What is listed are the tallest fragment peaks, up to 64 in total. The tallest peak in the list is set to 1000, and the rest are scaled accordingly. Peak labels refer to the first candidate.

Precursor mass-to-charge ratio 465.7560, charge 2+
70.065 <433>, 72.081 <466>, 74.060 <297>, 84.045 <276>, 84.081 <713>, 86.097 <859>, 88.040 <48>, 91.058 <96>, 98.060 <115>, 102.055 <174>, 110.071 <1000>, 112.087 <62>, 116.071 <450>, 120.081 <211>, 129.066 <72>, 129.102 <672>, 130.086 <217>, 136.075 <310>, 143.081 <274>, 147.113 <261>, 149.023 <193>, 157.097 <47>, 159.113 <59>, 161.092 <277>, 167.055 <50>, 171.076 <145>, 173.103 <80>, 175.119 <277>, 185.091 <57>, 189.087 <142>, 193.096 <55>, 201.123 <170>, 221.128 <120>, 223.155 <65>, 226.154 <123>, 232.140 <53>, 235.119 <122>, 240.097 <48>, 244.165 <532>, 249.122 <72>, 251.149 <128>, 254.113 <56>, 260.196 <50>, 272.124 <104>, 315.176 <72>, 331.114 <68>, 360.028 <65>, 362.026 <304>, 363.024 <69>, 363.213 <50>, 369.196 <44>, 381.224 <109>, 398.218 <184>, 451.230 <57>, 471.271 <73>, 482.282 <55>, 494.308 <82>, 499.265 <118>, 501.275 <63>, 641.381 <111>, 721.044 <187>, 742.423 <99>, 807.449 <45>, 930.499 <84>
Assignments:
mz,ion
70.07,imm. P
74.06,imm. T
84.08,imm. K-NH3
86.10,imm. L/I
110.07,imm. H
120.08,imm. F
129.10,y1-H2O+
130.09,y1-NH3+
147.11,y1+
161.09,a2+
171.08,b2-H2O+
189.09,b2+
226.15,y2-H2O+
244.17,y2+
272.12,b3-H2O+
363.21,y3-H2O+
381.22,y3+
398.22,internal FIH
494.31,y4+
499.27,internal TFIH
641.38,y5+
742.42,y6+
930.50,parent+
ID: STTFIHPK
Match probability: 0.99
PTMs: none | Chemical formula: C43H67N11O12 | Calculated mass: 929.4971 Da | Error: +0.4 ppm | Share of listed intensity explained: 57% | Backbone bonds with an ion: 6 of 7 | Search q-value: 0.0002 | Protein's organism: Schistosoma mansoni | Precursor neutral mass: 929.497 Da | Residues whose order the peaks leave open: S1-T2

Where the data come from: The sample was prepared from Schistosoma mansoni. Digested with trypsin.